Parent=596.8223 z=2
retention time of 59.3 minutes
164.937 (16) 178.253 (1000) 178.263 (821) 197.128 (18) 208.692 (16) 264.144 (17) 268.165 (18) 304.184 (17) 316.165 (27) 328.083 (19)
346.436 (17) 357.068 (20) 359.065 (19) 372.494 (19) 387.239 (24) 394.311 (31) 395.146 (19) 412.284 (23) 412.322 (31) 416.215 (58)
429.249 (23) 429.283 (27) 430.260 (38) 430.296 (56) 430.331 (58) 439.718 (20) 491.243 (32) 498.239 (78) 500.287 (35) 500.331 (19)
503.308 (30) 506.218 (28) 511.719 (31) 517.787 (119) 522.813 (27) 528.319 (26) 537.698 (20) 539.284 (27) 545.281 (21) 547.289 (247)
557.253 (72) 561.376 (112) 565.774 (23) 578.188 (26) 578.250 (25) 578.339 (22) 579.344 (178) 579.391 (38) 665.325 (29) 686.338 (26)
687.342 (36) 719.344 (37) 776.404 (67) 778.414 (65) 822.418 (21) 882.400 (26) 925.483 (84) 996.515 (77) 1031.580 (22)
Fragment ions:
  665.325 y_5
  778.414 y_6
  925.483 y_7
  996.515 y_8
  547.289 y_9^2
  197.128 b_2
  268.165 b_3
  528.319 b_5
Candidate: VPAFLKNQEF
P(correct): 0.90
Modified residues: none; Chemical formula: C57H85N13O15; Calculated mass: 1191.6288 Da; Error: +1.0 ppm; Intensity explained: 14%; Backbone bonds with an ion: 5 of 9; Protein match: Nestin (NES, P48681); Position in protein: 368-377; Precursor neutral mass: 1191.630 Da

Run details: Source organism: Homo sapiens. The sample: material: brain tumor tissue; clinical group: medulloblastoma; extract: HLA class I immunoprecipitation (W6/32). No protease was added before measurement. MS2 spectra: CID, acquired on Orbitrap Fusion Lumos.